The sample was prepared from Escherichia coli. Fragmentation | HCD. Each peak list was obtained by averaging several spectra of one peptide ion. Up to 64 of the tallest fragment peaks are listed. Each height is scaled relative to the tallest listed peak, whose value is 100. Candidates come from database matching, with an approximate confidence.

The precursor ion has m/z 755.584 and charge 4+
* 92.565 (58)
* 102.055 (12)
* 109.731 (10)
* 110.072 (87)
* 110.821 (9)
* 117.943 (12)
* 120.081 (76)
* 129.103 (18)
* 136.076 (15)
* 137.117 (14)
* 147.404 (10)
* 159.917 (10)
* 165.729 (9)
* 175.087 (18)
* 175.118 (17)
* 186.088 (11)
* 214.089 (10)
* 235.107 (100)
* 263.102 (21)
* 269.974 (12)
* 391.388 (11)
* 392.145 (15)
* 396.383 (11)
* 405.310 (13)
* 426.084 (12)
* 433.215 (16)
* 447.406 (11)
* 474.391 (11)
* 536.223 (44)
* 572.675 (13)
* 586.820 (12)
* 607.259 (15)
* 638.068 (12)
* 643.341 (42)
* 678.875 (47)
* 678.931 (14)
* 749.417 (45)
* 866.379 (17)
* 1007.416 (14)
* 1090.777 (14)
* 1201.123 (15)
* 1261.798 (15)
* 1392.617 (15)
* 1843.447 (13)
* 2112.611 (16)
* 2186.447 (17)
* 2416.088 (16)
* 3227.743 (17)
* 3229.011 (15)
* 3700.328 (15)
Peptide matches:
  DFELN[+0.9840]GGIRLDNYHTEYDSATACGGSGR, 75%
  DFELNGGIRLDN[+0.9840]YHTEYDSATACGGSGR, 15%
The doubt is over which residue is modified.
From protein: Catecholate siderophore receptor Fiu (fiu, P75780)
Location: 459-486
Assignments, assuming the first: 235.107 -> a2; 110.072 -> imm. H; 120.081 -> imm. F; 536.223 -> y6; 263.102 -> b2; 175.118 -> y1; 866.379 -> y10; 433.215 -> y5; 607.259 -> y7; 136.076 -> imm. Y; 392.145 -> b3; 102.055 -> imm. E